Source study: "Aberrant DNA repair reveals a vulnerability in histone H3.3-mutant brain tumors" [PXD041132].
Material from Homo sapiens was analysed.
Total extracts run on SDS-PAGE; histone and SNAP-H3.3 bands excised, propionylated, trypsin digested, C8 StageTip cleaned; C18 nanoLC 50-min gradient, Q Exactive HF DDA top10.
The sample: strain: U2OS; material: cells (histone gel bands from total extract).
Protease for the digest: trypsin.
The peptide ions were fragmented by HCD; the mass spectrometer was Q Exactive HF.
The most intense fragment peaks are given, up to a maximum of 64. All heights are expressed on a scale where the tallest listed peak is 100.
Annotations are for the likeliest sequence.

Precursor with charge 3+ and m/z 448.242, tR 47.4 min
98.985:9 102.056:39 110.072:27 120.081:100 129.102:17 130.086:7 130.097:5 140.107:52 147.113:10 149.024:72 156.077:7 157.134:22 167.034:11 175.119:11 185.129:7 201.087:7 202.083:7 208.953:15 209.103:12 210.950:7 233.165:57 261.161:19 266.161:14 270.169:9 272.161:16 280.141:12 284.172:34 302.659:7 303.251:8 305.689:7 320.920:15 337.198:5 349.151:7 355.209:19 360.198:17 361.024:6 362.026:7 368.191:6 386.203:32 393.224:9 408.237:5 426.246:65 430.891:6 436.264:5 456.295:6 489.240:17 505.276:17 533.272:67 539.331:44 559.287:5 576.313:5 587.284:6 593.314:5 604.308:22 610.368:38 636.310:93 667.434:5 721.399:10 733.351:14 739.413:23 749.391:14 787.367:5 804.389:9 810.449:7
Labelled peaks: 147.113 is y1 | 284.172 is y2 | 355.209 is y3 | 426.246 is y4 | 539.331 is y5 | 270.169 is y5²⁺ | 610.368 is y6 | 305.689 is y6²⁺ | 739.413 is y7 | 810.449 is y8 | 185.129 is b1 | 272.161 is b2 | 386.203 is b3 | 533.272 is b4 | 604.308 is b5 | 302.659 is b5²⁺ | 733.351 is b6 | 804.389 is b7 | 129.102 is y1-H2O | 130.086 is y1-NH3 | 266.161 is y2-H2O | 337.198 is y3-H2O | 408.237 is y4-H2O | 721.399 is y7-H2O | 368.191 is b3-H2O | 587.284 is b5-NH3 | 787.367 is b7-NH3 | 157.134 is a1 | 505.276 is a4 | 576.313 is a5 | 201.087 is internal-AE | 202.083 is internal-SN | 209.103 is internal-AH | 280.141 is internal-AAH | 349.151 is internal-SNF | 393.224 is internal-LAAH | 102.056 is immonium E | 110.072 is immonium H | 120.081 is immonium F
Potential peptides:
  [Propionyl]-KSNFAEALAAHK (probable)
  K[Propionyl]SNFAEALAAHK (outside chance)
Modifications: propionylation on the N-terminus | Chemical formula: C60H95N17O18 | Calculated mass: 1341.7041 Da | Matched intensity: 62% | Source protein: Protein disulfide-isomerase (P4HB, P07237) | Location: 31-42 | Species: Homo sapiens | Order taken from the database: none